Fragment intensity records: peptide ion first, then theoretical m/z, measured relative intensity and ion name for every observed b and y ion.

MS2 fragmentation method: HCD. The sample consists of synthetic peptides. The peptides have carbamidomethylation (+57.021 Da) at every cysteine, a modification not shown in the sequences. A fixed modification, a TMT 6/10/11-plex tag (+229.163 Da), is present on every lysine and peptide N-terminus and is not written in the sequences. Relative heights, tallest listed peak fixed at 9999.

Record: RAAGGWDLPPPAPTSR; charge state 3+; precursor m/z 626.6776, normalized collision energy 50
175.119, 9999 = y1
193.639, 800 = b1^2
230.629, 700 = y4^2
262.151, 1300 = y2
266.148, 3300 = y5^2
293.187, 400 = b4^2
314.674, 700 = y6^2
321.698, 1400 = b5^2
363.199, 2600 = y3
386.271, 2900 = b1
414.738, 900 = b6^2
457.308, 400 = b2
460.251, 5400 = y4
472.251, 9501 = b7^2
528.346, 500 = b3
531.289, 2500 = y5
585.367, 800 = b4
628.341, 8900 = y6
642.388, 2199 = b5
725.394, 4899 = y7
822.447, 1700 = y8
828.468, 1600 = b6
943.495, 7402 = b7

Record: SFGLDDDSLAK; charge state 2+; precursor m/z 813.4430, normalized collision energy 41
317.202, 9999 = b1
376.276, 8100 = y1
447.313, 6699 = y2
464.271, 4099 = b2
521.292, 6899 = b3
560.397, 2099 = y3
634.376, 2300 = b4
647.429, 5600 = y4
749.403, 5497 = b5
762.456, 2099 = y5
864.430, 3899 = b6
877.483, 1700 = y6
979.457, 7201 = b7
992.510, 1200 = y7
1066.489, 3000 = b8
1105.594, 300 = y8
1162.615, 700 = y9
1179.573, 1200 = b9
1250.610, 600 = b10
1309.684, 300 = y10

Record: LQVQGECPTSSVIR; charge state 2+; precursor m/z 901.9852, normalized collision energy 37
175.119, 5400 = y1
288.203, 700 = y2
343.254, 7099 = b1
387.271, 600 = y3
471.313, 9999 = b2
474.303, 800 = y4
561.336, 800 = y5
570.381, 3401 = b3
662.383, 300 = y6
698.440, 3000 = b4
755.461, 1200 = b5
759.436, 2300 = y7
884.504, 3501 = b6
919.467, 2500 = y8
1044.535, 3000 = b7
1048.509, 500 = y9
1105.531, 2500 = y10
1233.589, 2099 = y11
1242.635, 300 = b9
1329.667, 200 = b10
1332.658, 1899 = y12
1416.699, 400 = b11
1460.716, 1800 = y13
1515.767, 100 = b12

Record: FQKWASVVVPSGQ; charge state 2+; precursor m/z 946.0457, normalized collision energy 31
147.076, 400 = y1
204.098, 700 = y2
291.130, 600 = y3
377.239, 200 = b1
388.183, 7299 = y4
487.251, 1000 = y5
505.297, 100 = b2
603.855, 1899 = b6^2
653.390, 5097 = b7^2
702.924, 9999 = b8^2
752.458, 7201 = b9^2
800.984, 100 = b10^2
844.500, 400 = b11^2
862.555, 400 = b3
873.011, 200 = b12^2
1048.634, 300 = b4
1119.672, 200 = b5
1206.703, 400 = b6
1305.772, 700 = b7
1404.840, 1500 = b8
1503.909, 1700 = b9

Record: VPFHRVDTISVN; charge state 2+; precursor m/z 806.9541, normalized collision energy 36
133.061, 700 = y1
232.129, 200 = y2
329.239, 9999 = b1
483.298, 200 = b6^2
540.811, 4499 = b7^2
573.360, 500 = b3
591.335, 1000 = b8^2
647.877, 800 = b9^2
691.393, 2099 = b10^2
710.419, 400 = b4
740.927, 700 = b11^2
903.489, 200 = y8
1040.548, 200 = y9
1080.615, 200 = b7
1284.670, 3401 = y11

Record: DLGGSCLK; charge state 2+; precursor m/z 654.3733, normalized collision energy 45
345.197, 9999 = b1
376.276, 3601 = y1
458.281, 1999 = b2
489.360, 1300 = y2
515.303, 1600 = b3
572.324, 1600 = b4
649.390, 900 = y3
659.356, 1600 = b5
736.422, 600 = y4
793.444, 500 = y5
819.387, 1500 = b6
850.465, 1300 = y6
932.471, 400 = b7
963.549, 1100 = y7

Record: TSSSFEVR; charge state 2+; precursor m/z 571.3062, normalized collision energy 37
175.119, 8700 = y1
274.187, 6401 = y2
331.218, 1700 = b1
403.230, 300 = y3
418.250, 700 = b2
505.282, 800 = b3
550.298, 600 = y4
592.314, 3401 = b4
637.330, 400 = y5
724.362, 900 = y6
739.382, 3798 = b5
811.394, 2300 = y7
868.425, 9999 = b6
967.493, 1999 = b7

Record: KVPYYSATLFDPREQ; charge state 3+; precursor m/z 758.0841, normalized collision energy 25
343.752, 300 = b2^2
473.810, 300 = b4^2
529.273, 9999 = y4
555.342, 400 = b5^2
598.858, 300 = b6^2
634.376, 600 = b7^2
684.900, 1000 = b8^2
686.497, 200 = b2
741.442, 800 = b9^2
791.368, 100 = y6
814.976, 200 = b10^2
872.490, 7797 = b11^2